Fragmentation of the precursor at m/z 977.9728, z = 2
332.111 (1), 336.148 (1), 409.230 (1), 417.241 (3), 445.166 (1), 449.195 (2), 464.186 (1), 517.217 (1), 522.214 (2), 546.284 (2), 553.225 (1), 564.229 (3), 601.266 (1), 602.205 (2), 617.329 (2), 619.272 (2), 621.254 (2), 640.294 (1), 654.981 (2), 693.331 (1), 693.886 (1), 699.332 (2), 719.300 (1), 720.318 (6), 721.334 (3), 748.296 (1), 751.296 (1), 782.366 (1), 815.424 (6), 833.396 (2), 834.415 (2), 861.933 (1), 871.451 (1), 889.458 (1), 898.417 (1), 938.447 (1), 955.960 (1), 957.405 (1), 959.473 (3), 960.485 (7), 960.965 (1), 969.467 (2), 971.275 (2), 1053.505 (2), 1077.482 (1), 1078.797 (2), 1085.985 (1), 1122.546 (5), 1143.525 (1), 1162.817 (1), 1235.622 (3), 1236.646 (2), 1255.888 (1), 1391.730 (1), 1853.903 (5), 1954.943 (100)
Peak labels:
- 417.241: y4
- 546.284: y5
- 617.329: y6
- 815.424: y8
- 959.473: y10
- 1122.546: y11
- 1235.622: y12
- 1391.730: y14
- 1853.903: y18
- 449.195: b4
- 564.229: b5
- 621.254: b6
- 720.318: b7
- 833.396: b8
- 1053.505: b10
- 969.467: parent-NH3++
- 1954.943: parent
- 619.272: int. PYSDGV
Putative peptide: TPYSDGVLYGSPTAENVGK, probability 0.99
PTMs: none | Mass error: -0.5 ppm | Intensity explained: 73% | Cleavages seen: 12 of 18 | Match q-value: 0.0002 | Residues whose order the peaks leave open: P2-S4, P12-T13, N16-K19

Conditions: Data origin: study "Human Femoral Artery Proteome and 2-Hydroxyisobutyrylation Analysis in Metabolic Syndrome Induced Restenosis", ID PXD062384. The sample was prepared from Homo sapiens. Proteins were cut into peptides with trypsin. Run on timsTOF Pro. Fragments with a clear isotope pattern were recalculated as singly charged ions.